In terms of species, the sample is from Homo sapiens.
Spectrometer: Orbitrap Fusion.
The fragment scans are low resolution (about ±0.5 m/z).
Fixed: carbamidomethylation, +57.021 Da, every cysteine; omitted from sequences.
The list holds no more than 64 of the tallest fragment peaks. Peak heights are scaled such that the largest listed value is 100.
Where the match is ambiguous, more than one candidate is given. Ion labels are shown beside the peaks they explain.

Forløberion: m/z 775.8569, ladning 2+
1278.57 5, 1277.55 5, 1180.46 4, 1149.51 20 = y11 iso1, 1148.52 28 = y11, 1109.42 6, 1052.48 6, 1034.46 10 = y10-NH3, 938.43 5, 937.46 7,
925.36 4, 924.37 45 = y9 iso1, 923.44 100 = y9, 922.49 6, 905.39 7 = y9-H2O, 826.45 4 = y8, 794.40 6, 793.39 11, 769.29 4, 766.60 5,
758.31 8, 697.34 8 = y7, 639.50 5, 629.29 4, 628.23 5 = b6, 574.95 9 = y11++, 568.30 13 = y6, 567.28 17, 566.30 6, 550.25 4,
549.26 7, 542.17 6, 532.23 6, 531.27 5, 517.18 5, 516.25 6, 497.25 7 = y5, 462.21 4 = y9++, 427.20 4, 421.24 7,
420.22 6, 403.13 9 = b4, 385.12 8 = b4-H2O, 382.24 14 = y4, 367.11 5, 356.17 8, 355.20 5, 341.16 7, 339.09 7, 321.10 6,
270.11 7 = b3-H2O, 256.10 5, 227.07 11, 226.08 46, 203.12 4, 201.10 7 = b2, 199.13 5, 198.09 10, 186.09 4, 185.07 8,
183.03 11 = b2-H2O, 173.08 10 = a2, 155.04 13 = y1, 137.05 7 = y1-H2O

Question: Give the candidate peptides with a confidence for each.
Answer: EASDPQPEEADGGLK[Label:13C(6)15N(2)]
ID confidence: high, 99%

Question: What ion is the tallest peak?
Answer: m/z 923.44, ion y9, the last 9 residues (PEEADGGLK), charge 1+.